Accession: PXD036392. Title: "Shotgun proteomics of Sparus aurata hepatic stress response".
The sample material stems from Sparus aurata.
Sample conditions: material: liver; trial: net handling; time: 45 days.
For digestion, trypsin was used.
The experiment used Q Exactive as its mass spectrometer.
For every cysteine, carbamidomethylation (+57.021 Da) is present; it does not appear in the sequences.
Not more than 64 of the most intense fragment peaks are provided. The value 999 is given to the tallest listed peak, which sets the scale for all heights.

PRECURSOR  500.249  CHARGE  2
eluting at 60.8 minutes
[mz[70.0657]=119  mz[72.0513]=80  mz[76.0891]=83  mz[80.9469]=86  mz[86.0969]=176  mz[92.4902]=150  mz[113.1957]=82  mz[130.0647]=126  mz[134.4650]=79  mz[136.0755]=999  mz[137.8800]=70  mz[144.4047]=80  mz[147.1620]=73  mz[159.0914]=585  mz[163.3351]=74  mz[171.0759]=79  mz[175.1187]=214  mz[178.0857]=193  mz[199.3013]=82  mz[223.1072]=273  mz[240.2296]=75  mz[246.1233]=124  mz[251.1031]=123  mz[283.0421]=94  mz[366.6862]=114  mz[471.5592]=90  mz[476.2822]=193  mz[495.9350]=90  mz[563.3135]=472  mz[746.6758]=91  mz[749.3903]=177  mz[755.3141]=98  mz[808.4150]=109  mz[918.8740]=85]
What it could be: {"YSWSSTLR": "99%"}
Mods: none | Calculated monoisotopic mass: 998.4821 Da | Share of listed intensity explained: 59% | Bonds covered: 4 of 7 | Measured neutral mass: 998.483 Da | Order taken from the database: Y1-S2, S5-L7
Peak assignments:
y1 175.12
y4 476.28
y5 563.31
y6 749.39
b2 251.10
y6-NH3(2+) 366.69
a2 223.11
imm(L/I) 86.10
imm(Y) 136.08
imm(W) 159.09